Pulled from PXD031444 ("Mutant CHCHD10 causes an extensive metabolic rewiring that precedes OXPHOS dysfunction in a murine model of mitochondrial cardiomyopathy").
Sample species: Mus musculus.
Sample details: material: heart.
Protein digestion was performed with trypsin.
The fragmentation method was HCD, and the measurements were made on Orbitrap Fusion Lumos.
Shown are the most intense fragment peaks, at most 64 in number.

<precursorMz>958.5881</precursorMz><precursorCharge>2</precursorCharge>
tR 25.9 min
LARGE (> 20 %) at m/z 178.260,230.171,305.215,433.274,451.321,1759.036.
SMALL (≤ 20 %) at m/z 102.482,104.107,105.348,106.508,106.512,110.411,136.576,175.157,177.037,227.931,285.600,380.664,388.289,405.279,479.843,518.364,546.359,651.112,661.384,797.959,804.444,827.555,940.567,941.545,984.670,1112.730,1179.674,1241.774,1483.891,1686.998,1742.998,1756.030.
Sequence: [TMTpro]-QIEEQTK[TMTpro]K[TMTpro], 99%
PTMs: a TMTpro tag on the N-terminus, a TMTpro tag on K7 and a TMTpro tag on K8 | Monoisotopic mass: 1915.1560 Da | Explained intensity: 32% | Backbone bonds with an ion: 6 of 7 | Protein match: Moesin (Msn, P26041) | Observed mass: 1915.162 Da
Annotated peaks: 305.215 cleaved tag, 405.279 a_1, 433.274 b_1, 451.321 y_1, 518.364 a_2, 546.359 b_2, 804.444 b_4, 984.670 y_3, 1112.730 y_4, 1241.774 y_5, 1483.891 y_7